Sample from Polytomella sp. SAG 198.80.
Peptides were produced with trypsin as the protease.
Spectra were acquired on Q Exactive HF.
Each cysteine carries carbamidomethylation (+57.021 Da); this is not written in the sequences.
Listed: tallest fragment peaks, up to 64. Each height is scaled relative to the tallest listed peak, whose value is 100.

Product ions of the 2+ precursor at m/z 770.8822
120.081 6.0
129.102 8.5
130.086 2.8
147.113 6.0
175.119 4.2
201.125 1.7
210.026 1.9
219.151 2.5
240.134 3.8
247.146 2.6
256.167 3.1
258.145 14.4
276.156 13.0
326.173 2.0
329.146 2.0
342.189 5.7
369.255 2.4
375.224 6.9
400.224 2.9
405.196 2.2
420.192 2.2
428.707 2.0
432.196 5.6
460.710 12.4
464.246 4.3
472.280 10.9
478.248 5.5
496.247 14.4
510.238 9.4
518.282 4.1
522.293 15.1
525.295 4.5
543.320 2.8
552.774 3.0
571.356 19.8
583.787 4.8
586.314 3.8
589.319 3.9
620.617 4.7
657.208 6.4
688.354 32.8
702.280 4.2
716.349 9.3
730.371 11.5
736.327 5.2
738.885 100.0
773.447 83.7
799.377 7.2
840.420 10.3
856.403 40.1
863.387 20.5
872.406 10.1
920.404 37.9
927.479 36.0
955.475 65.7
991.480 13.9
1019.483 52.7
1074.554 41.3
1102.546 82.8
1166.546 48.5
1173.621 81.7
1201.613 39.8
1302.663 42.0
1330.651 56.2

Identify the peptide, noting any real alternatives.
- NARPNYM(ox)GVFVEK, probability 99%

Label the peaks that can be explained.
120.081 = imm F, 129.102 = y1-H2O, 130.086 = y1-NH3, 147.113 = y1, 258.145 = y2-H2O, 276.156 = y2, 342.189 = b3, 375.224 = y3, 432.196 = b7^2, 460.710 = b8^2, 510.238 = b9^2, 522.293 = y4, 688.354 = a6, 716.349 = b6, 738.885 = parent-CH4SO^2, 856.403 = b8-CH4SO, 863.387 = b7, 920.404 = b8, 955.475 = b9-CH4SO, 991.480 = a9, 1019.483 = b9, 1102.546 = b10-CH4SO, 1166.546 = b10, 1201.613 = b11-CH4SO, 1330.651 = b12-CH4SO

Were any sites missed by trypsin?
No missed cleavages.

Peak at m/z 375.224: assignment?
At m/z 375.224: y3, corresponding to the last 3 residues (VEK), charge 1+.